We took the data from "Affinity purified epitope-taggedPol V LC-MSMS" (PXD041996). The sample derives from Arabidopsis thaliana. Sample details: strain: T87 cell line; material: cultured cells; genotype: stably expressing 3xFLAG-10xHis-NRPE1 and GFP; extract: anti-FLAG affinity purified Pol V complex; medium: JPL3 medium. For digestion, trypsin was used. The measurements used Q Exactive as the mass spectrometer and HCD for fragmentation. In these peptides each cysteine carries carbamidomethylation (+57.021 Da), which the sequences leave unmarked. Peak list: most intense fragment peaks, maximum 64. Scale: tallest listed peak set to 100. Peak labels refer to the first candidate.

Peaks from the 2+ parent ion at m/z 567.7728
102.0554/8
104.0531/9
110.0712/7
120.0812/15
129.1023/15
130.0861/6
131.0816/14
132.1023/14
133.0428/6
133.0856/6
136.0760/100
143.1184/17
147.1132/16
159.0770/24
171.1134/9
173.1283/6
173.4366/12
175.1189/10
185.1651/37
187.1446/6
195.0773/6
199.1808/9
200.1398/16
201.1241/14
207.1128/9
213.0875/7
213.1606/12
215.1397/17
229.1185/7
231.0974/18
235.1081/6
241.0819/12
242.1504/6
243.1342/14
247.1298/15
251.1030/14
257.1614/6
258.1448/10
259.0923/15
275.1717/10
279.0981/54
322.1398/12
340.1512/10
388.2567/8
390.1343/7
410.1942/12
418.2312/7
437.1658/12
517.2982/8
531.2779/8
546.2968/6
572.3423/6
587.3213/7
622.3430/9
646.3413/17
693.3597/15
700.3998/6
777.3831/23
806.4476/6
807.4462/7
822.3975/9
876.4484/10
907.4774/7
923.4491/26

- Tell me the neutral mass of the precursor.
  With 1.00728 as the proton mass, (m/z − 1.00728) × 2 = 1133.531 Da.

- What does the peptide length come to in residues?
  Its length is 9 residues.

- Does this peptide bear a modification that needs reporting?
  The answer is no.

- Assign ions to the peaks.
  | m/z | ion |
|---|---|
| 147.1132 | y1 +K |
| 275.1717 | y2 +Q |
| 388.2567 | y3 +L |
| 517.2982 | y4 +E |
| 646.3413 | y5 +E |
| 777.3831 | y6 +M |
| 876.4484 | y7 +V |
| 259.0923 | b2 +EE |
| 129.1023 | y1-H2O |
| 130.0861 | y1-NH3 |
| 257.1614 | y2-H2O |
| 258.1448 | y2-NH3 |
| 241.0819 | b2-H2O |
| 340.1512 | b3-H2O |
| 102.0554 | a1 |
| 231.0974 | a2 |
| 390.1343 | int. MEE |
| 104.0531 | immonium M |

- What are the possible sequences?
    EEVMEELQK 99%

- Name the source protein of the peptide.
  Probable protein arginine N-methyltransferase 3 (PRMT3, Q0WVD6), residues 162 to 170; number of other genes with the same peptide: 2.

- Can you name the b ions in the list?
  b2.

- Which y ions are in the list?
  y1, y2, y3, y4, y5, y6 and y7.

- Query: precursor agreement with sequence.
  The expected m/z is 567.7710, making the error +3.2 ppm.